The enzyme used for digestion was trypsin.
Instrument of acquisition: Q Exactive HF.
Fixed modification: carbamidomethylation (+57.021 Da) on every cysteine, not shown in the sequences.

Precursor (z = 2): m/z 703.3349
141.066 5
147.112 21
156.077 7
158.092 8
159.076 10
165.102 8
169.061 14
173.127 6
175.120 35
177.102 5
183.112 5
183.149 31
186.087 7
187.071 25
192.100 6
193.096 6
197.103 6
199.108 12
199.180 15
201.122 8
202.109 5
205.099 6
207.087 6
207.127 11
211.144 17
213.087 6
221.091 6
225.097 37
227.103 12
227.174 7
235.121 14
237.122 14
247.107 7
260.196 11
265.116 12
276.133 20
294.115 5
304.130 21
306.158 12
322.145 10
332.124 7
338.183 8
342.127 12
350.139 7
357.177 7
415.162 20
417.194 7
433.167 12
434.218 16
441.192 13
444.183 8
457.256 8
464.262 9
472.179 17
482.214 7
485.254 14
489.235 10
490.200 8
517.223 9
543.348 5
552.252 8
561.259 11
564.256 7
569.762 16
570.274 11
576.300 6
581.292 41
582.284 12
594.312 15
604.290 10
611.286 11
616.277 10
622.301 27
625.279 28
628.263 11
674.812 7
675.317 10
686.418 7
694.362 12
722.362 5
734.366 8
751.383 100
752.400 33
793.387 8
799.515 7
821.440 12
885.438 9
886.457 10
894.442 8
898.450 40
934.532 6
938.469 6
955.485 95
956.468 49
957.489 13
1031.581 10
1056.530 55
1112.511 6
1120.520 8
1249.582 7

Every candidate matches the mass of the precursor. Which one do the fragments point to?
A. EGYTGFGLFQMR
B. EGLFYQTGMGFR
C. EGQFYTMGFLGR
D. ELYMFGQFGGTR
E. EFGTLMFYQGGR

Chosen: A (EGYTGFGLFQMR). The number of matched b and y ions is 11 for A, 2 for B, 2 for C, 2 for D and 1 for E.

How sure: confident, 99%
Labelled peaks: 751.383 is y6 | 955.485 is y8 | 1056.530 is y9 | 581.292 is y4 | 898.450 is y7 | 175.120 is y1 | 187.071 is b2 | 434.218 is y3 | 169.061 is b2-H2O | 306.158 is y2 | 694.362 is y5 | 433.167 is b4-H2O | 159.076 is a2 | 322.145 is a3 | 158.092 is y1-NH3 | 734.366 is y6-NH3 | 490.200 is b5-H2O | 350.139 is b3 | 564.256 is y4-NH3 | 417.194 is y3-NH3 | 332.124 is b3-H2O | 938.469 is y8-NH3